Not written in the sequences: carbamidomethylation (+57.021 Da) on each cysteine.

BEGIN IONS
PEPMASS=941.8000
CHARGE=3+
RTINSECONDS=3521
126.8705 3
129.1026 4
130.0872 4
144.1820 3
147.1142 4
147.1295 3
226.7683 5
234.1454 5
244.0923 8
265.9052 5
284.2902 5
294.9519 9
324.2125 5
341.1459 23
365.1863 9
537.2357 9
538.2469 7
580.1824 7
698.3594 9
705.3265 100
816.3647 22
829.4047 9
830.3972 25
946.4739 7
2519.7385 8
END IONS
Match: NRQEGLMIASSLLN(deam)EGYLQPAGDMSK
Reliability: 55%
Also possible: NRQEGLMIASSLLNEGYLQPAGDMSK selected as M+1 (20%); N(deam)RQEGLMIASSLLNEGYLQPAGDMSK (10%); another sequence or form (15%)
Source protein: Pleckstrin (PLEK, P08567); Organism: Homo sapiens; Observed mass: 2822.378 Da
Fragment annotation (first sequence):
147.1142,y1
234.1454,y2
365.1863,y3
537.2357,y5
705.3265,y7
946.4739,y9
698.3594,b6
829.4047,b7
129.1026,y1-H2O
130.0872,y1-NH3
816.3647,y8-NH3
244.0923,int(AGD)
341.1459,int(PAGD)

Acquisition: The sample material stems from Homo sapiens. Protein cleavage by trypsin. Precursors were fragmented using HCD.